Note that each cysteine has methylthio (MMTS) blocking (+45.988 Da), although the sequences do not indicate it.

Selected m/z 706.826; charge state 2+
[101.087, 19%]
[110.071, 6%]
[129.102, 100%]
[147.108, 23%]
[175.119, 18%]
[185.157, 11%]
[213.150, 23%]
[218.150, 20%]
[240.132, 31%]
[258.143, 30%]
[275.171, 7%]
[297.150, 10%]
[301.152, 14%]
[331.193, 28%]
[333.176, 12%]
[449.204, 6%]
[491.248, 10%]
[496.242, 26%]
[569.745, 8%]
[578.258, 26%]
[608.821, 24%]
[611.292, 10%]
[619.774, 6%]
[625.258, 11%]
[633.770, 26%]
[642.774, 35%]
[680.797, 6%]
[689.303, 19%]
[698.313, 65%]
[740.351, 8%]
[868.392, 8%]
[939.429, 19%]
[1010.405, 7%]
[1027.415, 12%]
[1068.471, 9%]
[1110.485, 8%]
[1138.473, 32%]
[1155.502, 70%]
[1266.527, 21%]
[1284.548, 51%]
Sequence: KESEAQEWQQK with a sodium ion in place of a proton (+21.982 Da); the site is not settled (90%)
Species: Gallus gallus
Peak assignments: 129.102: y1-H2O, 1155.502: y9, 698.313: precursor-NH3^2+, 1284.548: y10, 642.774: y10^2+, 1138.473: b9, 240.132: b2-H2O, 258.143: b2, 633.770: b10^2+, 578.258: y9^2+, 1266.527: b10, 939.429: y7, 625.258: b10-NH3^2+, 1068.471: y8, 1110.485: a9, 868.392: y6, 569.745: b9^2+, 275.171: y2, 1010.405: b8

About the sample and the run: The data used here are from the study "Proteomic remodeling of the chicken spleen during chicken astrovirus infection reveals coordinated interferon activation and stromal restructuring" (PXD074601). The sample was obtained from Gallus gallus. The sample: strain: specific-pathogen-free White Leghorn; material: spleen; time: 4 days post-infection. The enzyme used for digestion was trypsin. The instrument used was Q Exactive.